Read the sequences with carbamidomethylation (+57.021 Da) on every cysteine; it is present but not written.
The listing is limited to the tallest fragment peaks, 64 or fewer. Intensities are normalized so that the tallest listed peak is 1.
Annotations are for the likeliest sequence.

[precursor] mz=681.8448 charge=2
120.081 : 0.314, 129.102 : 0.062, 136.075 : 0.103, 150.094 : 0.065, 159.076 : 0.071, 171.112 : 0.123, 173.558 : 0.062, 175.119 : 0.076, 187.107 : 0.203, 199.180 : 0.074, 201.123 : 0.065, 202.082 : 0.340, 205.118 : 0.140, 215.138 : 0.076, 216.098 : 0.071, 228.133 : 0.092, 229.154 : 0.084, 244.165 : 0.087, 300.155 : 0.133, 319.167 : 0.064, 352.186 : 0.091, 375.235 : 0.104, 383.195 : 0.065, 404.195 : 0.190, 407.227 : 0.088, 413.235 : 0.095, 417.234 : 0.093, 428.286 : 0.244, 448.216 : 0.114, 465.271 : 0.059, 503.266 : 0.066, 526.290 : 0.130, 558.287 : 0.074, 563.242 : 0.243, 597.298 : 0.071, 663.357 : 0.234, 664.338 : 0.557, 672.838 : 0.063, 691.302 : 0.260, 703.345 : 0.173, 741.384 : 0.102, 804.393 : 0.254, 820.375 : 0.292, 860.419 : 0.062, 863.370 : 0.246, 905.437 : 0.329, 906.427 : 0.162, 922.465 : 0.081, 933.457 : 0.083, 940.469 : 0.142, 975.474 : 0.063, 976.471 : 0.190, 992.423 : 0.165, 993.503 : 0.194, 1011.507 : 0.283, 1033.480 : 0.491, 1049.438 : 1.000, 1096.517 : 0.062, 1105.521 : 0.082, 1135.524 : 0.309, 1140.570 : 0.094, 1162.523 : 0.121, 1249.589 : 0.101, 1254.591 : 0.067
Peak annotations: y2 = 205.118, y3 = 352.186, b2 = 228.133, b6 = 558.287, b10 = 940.469, b11 = 1011.507, y2-H2O = 187.107, b4-NH3 = 383.195, b7-H2O = 597.298, b10-H2O = 922.465, b11-H2O = 993.503, b12-H2O = 1140.570, p-H2O 2+ = 672.838, imm F = 120.081
Assignment: VQATGTGPIDAFVS - 0.80
Neutral mass: 1361.675 Da

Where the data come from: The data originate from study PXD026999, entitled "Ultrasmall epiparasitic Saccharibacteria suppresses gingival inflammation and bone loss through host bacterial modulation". Organism(s): Schaalia odontolytica. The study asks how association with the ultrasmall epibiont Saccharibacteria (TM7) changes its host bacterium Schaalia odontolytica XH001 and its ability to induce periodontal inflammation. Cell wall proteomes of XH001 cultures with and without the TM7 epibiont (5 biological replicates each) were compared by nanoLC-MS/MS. Cells grown 24 h in BHI; SDS boiling, freeze-thaw and washes to purify cell walls; mutanolysin release of cell wall proteins; FASP trypsin digestion; C18 cleanup; nanoLC-MS/MS on Orbitrap Fusion. The sample: material: cell wall; medium: brain heart infusion (BHI) broth; time: 24 h growth; extract: mutanolysin-released cell wall proteins. The peptides come from proteins digested with trypsin. Instrument of acquisition: Orbitrap Fusion.